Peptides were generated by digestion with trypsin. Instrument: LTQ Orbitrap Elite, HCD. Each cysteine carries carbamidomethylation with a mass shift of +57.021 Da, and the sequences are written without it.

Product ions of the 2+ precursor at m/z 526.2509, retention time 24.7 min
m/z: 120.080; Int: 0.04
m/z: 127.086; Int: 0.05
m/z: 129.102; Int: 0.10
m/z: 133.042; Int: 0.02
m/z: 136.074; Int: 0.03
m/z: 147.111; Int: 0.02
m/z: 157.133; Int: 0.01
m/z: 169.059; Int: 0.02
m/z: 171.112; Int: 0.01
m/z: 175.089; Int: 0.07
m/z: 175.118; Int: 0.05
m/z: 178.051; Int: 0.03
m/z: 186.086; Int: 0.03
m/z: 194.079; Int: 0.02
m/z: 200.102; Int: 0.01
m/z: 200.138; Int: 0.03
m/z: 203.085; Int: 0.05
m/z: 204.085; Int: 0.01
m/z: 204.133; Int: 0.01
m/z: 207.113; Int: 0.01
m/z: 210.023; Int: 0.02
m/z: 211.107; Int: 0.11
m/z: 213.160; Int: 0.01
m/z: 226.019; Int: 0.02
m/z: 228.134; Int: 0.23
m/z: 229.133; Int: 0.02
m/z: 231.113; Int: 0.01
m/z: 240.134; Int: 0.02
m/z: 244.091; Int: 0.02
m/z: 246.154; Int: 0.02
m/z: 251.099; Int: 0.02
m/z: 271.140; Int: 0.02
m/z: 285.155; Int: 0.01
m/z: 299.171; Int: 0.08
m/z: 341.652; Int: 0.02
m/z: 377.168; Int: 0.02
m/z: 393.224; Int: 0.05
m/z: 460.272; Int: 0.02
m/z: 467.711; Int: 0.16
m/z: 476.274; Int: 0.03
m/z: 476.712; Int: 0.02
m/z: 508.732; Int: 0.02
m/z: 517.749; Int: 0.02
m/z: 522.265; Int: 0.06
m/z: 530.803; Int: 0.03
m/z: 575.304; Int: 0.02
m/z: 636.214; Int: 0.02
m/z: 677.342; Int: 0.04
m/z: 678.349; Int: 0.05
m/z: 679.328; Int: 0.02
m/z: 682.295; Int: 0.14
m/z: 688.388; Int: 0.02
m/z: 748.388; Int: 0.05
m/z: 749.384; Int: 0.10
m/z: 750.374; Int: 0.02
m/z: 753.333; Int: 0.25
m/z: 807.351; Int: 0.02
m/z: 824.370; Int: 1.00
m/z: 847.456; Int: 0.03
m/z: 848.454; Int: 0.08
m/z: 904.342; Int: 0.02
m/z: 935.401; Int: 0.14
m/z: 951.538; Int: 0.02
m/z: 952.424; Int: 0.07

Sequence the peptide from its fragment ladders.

Precursor neutral mass is 1050.487 Da (m/z 526.2509, charge state 2+).

y fragments, read from the C-terminus, starting with one water and one proton (19.018):
y1 175.118: +156.100 = R
y2 246.154: +71.036 = A
y3 393.224: +147.070 = F
y4 522.265: +129.041 = E
y5 682.295: +160.030 = C(+57.02)
y6 753.333: +71.038 = A
y7 824.370: +71.037 = A
y8 952.424: +128.054 = Q
From the end of the y ladder to the whole peptide (MH+): 99.07 = V

The b ions, taken from the N-terminus, build up from a proton (1.007):
b2 228.134: +227.127 = a gap that could be A + R, or L/I + N, or Q + V
b3 299.171: +71.037 = A

The sequence assigned to this spectrum is VQAACEFAR, and its computed mass is 1050.492 Da.

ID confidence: very high, 99%
Peaks accounted for: Imm-F (120.08) | Imm-C(cam) (133.04) | y1 (175.12) | int. QA (200.10) | a2 (200.14) | b2-NH3 (211.11) | b2 (228.13) | y2 (246.15) | int. QAA (271.14) | b3 (299.17) | y5^2 (341.65) | y6^2 (377.17) | y3 (393.22) | y8-H2O^2 (467.71) | y8^2 (476.71) | y4 (522.27) | y5 (682.30) | y6 (753.33) | y7-NH3 (807.35) | y7 (824.37) | y8-NH3 (935.40) | y8 (952.42)